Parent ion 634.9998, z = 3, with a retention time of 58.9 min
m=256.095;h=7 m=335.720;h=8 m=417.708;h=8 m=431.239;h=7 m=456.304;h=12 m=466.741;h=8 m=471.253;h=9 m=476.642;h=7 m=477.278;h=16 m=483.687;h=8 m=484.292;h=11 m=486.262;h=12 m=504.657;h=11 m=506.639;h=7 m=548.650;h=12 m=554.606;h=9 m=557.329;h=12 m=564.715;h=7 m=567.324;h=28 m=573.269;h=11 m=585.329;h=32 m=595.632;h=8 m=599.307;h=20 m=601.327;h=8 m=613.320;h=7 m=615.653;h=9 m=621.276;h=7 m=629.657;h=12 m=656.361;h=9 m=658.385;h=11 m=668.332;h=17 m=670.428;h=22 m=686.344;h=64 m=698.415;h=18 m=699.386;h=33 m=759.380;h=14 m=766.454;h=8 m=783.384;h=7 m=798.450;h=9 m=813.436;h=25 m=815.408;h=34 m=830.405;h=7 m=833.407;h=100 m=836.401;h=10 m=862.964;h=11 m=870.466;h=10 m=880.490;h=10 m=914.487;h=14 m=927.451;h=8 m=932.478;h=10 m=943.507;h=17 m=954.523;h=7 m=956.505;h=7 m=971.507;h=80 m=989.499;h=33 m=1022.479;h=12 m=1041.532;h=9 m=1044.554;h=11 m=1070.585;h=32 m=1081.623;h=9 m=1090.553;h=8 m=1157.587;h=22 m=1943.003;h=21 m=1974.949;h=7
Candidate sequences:
  KQQHHLAQVITEEWR: 0.60
  none of these: 0.40
Neutral mass: 1901.978 Da
Labelled peaks: y7++ (466.741), b8++ (486.262), y6-H2O+ (815.408), y6+ (833.407), y7+ (932.478), b8+ (971.507), b9+ (1070.585)

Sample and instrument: Enzyme used for proteolysis: trypsin. The instrument was timsTOF Pro.